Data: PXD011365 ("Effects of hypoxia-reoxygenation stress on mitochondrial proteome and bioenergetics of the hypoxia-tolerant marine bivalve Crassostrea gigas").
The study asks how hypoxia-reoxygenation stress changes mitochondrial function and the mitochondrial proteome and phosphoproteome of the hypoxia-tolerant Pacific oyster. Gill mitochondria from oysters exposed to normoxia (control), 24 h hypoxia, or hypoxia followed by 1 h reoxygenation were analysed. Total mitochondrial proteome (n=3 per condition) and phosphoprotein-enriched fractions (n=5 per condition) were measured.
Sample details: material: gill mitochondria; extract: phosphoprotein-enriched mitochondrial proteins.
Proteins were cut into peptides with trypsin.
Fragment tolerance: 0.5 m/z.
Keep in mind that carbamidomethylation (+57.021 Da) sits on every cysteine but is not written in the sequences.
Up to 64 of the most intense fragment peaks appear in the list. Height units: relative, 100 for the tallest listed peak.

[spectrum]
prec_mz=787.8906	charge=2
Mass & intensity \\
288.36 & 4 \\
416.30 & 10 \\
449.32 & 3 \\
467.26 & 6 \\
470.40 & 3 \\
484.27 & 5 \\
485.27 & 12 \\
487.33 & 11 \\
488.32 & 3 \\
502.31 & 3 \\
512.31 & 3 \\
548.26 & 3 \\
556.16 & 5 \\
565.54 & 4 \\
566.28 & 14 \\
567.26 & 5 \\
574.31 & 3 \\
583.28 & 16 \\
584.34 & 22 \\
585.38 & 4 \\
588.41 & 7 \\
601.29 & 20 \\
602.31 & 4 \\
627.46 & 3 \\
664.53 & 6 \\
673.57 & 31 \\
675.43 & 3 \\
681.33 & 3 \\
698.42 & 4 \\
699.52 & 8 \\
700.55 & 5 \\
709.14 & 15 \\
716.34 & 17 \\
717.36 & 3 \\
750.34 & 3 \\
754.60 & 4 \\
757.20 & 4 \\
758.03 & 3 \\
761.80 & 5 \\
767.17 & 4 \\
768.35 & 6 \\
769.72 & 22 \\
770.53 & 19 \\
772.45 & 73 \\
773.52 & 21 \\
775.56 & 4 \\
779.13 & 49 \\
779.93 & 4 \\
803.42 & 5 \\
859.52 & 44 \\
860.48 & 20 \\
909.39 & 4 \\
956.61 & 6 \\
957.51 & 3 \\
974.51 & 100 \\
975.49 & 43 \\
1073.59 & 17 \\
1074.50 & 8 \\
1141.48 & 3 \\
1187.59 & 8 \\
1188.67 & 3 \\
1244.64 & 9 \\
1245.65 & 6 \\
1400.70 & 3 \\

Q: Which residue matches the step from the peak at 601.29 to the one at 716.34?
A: Observed 115.05, residue mass 115.03, matched to aspartate (D).

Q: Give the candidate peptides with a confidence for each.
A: {"ASATGNVDSPSTAQLR": "99%"}

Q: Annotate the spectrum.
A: 288.36 y2, 416.30 y3, 487.33 y4, 588.41 y5, 675.43 y6, 772.45 y7, 859.52 y8, 974.51 y9, 1073.59 y10, 1187.59 y11, 1244.64 y12, 673.57 y13++, 709.14 y14++, 502.31 b6, 601.29 b7, 716.34 b8, 803.42 b9, 1400.70 b15, 956.61 y9-H2O, 484.27 b6-H2O, 485.27 b6-NH3, 583.28 b7-H2O, 584.34 b7-NH3, 698.42 b8-H2O, 1141.48 b13-H2O, 779.13 parent-H2O++, 488.32 y4 iso1, 585.38 b7-NH3 iso1, 602.31 b7 iso1, 717.36 b8 iso1, 773.52 y7 iso1, 860.48 y8 iso1, 975.49 y9 iso1, 1074.50 y10 iso1, 1188.67 y11 iso1, 1245.65 y12 iso1

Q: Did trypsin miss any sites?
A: No, none.

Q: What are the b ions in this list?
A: b6, b7, b8, b9 and b15.